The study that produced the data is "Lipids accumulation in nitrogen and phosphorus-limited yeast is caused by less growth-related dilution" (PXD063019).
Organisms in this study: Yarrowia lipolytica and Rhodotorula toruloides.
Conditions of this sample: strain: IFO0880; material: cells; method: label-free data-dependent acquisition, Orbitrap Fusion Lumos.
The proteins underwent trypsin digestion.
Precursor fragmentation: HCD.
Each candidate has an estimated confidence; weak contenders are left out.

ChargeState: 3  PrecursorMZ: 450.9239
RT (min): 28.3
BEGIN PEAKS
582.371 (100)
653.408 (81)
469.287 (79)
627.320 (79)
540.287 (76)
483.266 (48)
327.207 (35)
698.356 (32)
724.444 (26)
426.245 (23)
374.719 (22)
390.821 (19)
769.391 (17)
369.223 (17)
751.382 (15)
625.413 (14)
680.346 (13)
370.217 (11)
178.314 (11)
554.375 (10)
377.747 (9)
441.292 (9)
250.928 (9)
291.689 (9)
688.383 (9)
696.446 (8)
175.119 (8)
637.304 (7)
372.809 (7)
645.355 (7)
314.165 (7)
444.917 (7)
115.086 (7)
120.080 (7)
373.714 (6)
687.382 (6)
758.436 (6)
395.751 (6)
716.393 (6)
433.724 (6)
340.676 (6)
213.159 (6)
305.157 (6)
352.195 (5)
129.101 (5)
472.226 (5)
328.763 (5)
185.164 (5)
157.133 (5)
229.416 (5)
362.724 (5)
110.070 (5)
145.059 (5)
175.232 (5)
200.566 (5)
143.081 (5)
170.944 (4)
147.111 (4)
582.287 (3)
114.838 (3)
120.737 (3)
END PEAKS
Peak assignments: 175.119 [y1], 369.223 [y3], 426.245 [y4], 483.266 [y5], 540.287 [y6], 627.320 [y7], 314.165 [y7²⁺], 698.356 [y8], 769.391 [y9], 370.217 [b4], 469.287 [b5], 582.371 [b6], 291.689 [b6²⁺], 653.408 [b7], 327.207 [b7²⁺], 724.444 [b8], 362.724 [b8²⁺], 352.195 [y3-NH3], 305.157 [y7-H2O²⁺], 680.346 [y8-H2O], 340.676 [y8-H2O²⁺], 751.382 [y9-H2O], 441.292 [a5], 554.375 [a6], 625.413 [a7], 696.446 [a8], 444.917 [precursor-H2O³⁺], 115.086 [int. AA-CO], 143.081 [int. AA], 145.059 [int. SG], 185.164 [int. VL-CO], 213.159 [int. VL]
Likeliest peptide: RAAAVLAASGGGPPR
Estimated confidence: 99%
Chemical formula: C57H99N21O17
Calculated mass: 1349.7528 Da
Error: -2.2 ppm
Explained intensity: 79%
Backbone bonds with an ion: 10 of 14
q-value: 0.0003
Precursor neutral mass: 1349.750 Da
Residues whose order the peaks leave open: R1-A4